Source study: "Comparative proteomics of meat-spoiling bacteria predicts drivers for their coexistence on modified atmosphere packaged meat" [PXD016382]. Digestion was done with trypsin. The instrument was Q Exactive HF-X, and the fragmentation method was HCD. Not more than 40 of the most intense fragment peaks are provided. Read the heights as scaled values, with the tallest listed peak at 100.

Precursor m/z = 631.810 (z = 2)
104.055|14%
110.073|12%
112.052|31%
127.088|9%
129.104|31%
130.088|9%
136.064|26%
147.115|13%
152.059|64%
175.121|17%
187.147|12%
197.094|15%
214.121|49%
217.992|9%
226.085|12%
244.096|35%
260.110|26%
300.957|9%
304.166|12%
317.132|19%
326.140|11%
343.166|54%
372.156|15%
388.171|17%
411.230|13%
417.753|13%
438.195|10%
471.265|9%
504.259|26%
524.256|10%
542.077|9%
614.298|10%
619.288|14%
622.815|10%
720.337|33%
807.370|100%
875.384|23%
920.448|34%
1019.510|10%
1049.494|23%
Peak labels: 175.12 y1, 504.26 y4, 619.29 y5, 720.34 y6, 807.37 y7, 920.45 y8, 1049.49 y9, 214.12 b2, 343.17 b3, 197.09 b2-NH3, 326.14 b3-NH3, 226.09 internal NE-H2O, 244.10 internal NE
Candidate: VNELSTDSQNR (99%)
PTMs: none | Monoisotopic mass: 1261.5899 Da | Organism: Leuconostoc gelidum | Observed mass: 1261.605 Da | Cleavage: one end was not made by the enzyme